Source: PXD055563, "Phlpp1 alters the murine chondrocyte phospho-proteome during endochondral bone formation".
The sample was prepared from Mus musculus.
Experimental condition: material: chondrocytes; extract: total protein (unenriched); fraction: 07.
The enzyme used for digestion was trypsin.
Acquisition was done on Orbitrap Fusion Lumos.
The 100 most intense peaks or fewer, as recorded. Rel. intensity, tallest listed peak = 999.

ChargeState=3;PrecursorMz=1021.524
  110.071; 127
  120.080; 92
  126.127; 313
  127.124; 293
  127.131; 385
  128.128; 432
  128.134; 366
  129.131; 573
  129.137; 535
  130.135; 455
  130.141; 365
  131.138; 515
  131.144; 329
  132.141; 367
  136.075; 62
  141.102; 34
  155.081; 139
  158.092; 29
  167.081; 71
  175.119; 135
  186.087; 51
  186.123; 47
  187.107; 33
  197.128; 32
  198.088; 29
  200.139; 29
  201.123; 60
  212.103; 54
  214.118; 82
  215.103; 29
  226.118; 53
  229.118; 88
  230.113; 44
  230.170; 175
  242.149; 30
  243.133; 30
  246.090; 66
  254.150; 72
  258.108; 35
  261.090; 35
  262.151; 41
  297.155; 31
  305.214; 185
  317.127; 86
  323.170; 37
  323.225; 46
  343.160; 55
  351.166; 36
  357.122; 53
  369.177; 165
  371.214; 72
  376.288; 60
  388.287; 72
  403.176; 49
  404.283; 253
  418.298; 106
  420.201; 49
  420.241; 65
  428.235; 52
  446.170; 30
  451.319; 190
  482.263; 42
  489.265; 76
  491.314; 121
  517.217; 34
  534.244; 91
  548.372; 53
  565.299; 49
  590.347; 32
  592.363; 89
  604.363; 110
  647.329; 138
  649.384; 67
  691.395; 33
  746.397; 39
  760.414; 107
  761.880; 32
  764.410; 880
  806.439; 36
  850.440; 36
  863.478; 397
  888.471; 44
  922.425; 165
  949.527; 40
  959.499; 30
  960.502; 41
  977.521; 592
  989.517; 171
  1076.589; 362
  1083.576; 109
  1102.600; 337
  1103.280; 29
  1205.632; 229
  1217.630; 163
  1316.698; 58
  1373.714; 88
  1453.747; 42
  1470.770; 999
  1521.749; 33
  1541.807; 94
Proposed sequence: (+304.21)-VSTGDVNVEMNAAPGVDLTQLLNNMR
Match confidence: 99%
Lower-ranked matches: n/a
PTMs: a TMTpro tag on the N-terminus; Theoretical neutral mass: 3061.5497 Da; Bonds covered: 22 of 25; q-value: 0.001; Precursor neutral mass: 3061.550 Da; Peptide ends: one end was not made by the enzyme; Order not fixed by the main ion series: M10-A12, N24-M25
Marked peaks: y(1) at 175.12 | y(3) at 420.20 | y(4) at 534.24 | y(5) at 647.33 | y(6) at 760.41 | y(7) at 888.47 | y(8) at 989.52 | y(9) at 1102.60 | y(10) at 1217.63 | y(11) at 1316.70 | y(12) at 1373.71 | y(13) at 1470.77 | y(14) at 1541.81 | b(1) at 404.28 | b(2) at 491.31 | b(3) at 592.36 | b(4) at 649.38 | b(5) at 764.41 | b(6) at 863.48 | b(7) at 977.52 | b(8) at 1076.59 | b(9) at 1205.63 | b(12) at 1521.75 | y(1)-NH3 at 158.09 | y(3)-NH3 at 403.18 | y(4)-NH3 at 517.22 | y(13)-NH3 at 1453.75 | b(5)-H2O at 746.40 | b(7)-NH3 at 960.50 | a(1) at 376.29 | a(7) at 949.53 | internal PG at 155.08 | internal NA at 186.09 | internal VN-CO at 186.12 | internal DV-CO at 187.11 | internal VE-CO at 201.12 | internal TQ-H2O at 212.10 | internal VN at 214.12 | internal DV at 215.10 | internal APG at 226.12 | internal VE at 229.12 | internal TQ at 230.11 | internal QL at 242.15 | internal MN at 246.09 | internal PGV at 254.15 | internal EM at 261.09 | internal AAPG at 297.16 | internal MNA at 317.13 | internal NVE at 343.16 | internal PGVD at 369.18 | internal EMNA at 446.17 | internal PGVDL at 482.26 | whole tag at 305.21 | tag reporter at 126.13 | tag reporter at 127.12 | tag reporter at 127.13 | tag reporter at 128.13 | tag reporter at 128.13 | tag reporter at 129.13 | tag reporter at 129.14 | tag reporter at 130.14 | tag reporter at 130.14 | tag reporter at 131.14 | tag reporter at 131.14 | tag reporter at 132.14